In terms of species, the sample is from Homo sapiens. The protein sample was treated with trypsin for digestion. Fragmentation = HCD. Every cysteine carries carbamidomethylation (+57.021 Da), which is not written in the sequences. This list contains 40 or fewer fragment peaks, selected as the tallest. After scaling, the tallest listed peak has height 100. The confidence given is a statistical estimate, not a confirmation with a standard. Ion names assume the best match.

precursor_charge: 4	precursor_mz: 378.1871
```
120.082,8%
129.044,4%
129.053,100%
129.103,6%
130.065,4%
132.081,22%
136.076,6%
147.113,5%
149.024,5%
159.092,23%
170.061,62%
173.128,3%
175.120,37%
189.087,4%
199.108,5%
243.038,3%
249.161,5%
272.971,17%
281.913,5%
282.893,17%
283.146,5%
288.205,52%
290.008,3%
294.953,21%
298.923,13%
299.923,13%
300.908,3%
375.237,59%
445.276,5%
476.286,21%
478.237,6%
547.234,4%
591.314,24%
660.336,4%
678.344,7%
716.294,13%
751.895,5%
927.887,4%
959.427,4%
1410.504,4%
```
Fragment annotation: 175.120 [y1], 288.205 [y2], 375.237 [y3], 476.286 [y4], 591.314 [y5], 678.344 [y6], 660.336 [y6-H2O], 716.294 [b6-NH3], 159.092 [imm W]
What it could be:
- WNTHGHVSDTSIR, 0.99
Elemental formula: C64H96N22O21; Cleavages seen: 6 of 12